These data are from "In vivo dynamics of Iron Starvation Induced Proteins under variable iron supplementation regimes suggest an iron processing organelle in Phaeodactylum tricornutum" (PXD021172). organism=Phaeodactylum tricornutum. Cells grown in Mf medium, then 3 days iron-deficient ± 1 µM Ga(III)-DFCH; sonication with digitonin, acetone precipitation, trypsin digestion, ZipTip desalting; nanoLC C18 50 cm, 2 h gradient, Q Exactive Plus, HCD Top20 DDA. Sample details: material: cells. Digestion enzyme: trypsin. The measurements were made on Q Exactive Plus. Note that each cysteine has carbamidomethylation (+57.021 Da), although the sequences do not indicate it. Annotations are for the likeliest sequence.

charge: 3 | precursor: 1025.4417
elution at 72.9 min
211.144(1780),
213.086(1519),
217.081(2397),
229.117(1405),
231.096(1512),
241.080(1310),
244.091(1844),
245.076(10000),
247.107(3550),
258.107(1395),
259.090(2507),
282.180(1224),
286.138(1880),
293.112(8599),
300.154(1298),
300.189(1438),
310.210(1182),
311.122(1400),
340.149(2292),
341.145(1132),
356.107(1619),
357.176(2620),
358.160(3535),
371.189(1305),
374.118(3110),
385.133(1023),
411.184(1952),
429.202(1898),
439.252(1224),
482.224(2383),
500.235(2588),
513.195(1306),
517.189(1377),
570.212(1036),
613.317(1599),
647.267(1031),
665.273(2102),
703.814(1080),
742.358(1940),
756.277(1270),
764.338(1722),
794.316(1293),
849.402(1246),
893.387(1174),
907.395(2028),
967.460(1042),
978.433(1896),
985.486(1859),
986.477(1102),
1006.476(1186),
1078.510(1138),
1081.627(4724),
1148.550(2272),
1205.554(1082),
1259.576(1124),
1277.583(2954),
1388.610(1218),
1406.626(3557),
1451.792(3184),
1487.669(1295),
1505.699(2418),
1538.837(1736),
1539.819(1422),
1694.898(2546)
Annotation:
| m/z | ion |
|---|---|
| 311.122 | y2 |
| 245.076 | b2 |
| 358.160 | b3 |
| 429.202 | b4 |
| 500.235 | b5 |
| 613.317 | b6 |
| 742.358 | b7 |
| 985.486 | b9 |
| 1148.550 | b10 |
| 1277.583 | b11 |
| 1406.626 | b12 |
| 703.814 | b12^2 |
| 1505.699 | b13 |
| 293.112 | y2-H2O |
| 340.149 | b3-H2O |
| 411.184 | b4-H2O |
| 482.224 | b5-H2O |
| 967.460 | b9-H2O |
| 1259.576 | b11-H2O |
| 1388.610 | b12-H2O |
| 1487.669 | b13-H2O |
| 217.081 | a2 |
| 213.086 | internal ET-H2O |
| 229.117 | internal DL |
| 231.096 | internal ET |
| 241.080 | internal EE-H2O |
| 244.091 | internal DGA |
| 258.107 | internal GAE |
| 259.090 | internal EE |
| 286.138 | internal EVG |
| 300.154 | internal DLA |
| 356.107 | internal DEE-H2O |
| 357.176 | internal EVGA |
| 371.189 | internal DLAA |
| 374.118 | internal DEE |
Call: EDLAALEKDYEEVGAETGDGADAGLDEEY
Estimated confidence: good
Chemical formula: C129H192N30O57 | Precursor mass error: -0.5 ppm | Explained intensity: 63% | Bonds covered: 12 of 28 | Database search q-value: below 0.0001 | Source protein: Tubulin alpha chain (PHATRDRAFT_54534, B7G0C3) | Position in protein: 423-451 | Taxon: Phaeodactylum tricornutum | Measured neutral mass: 3073.303 Da